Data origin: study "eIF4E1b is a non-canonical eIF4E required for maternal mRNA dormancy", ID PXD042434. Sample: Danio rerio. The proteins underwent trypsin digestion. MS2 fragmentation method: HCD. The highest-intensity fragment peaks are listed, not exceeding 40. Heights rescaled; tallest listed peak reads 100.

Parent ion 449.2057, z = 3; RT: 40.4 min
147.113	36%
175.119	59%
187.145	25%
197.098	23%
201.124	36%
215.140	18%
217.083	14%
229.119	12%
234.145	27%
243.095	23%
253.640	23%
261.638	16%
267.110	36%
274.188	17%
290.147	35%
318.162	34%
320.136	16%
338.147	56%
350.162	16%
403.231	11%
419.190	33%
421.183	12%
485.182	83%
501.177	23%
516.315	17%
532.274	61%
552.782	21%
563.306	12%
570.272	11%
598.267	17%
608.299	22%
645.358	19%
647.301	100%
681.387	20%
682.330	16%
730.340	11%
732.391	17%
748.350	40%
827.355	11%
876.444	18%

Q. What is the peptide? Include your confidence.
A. HEAM[+15.9949]ITDLEDR - 99%

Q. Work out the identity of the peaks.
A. y5 647.30 | b4 485.18 | y4 532.27 | y1 175.12 | b3 338.15 | y6 748.35 | internal-DL-CO 201.12 | b2 267.11 | y2 290.15 | y3 419.19 | internal-IT-CO 187.15 | b4++ 243.10 | internal-IT 215.14 | b5 598.27 | b6++ 350.16 | b3-H2O 320.14 | internal-TD 217.08 | internal-DL 229.12 | b4-CH4SO 421.18 | a5 570.27 | y6-H2O 730.34
Likely co-fragmented peptide: HESM[+15.9949]ISELEVR, 3+, precursor 449.22. Ions: y2 274.19 | y3 403.23 | b4 501.18 | y4 516.32 | y5 645.36 | y6 732.39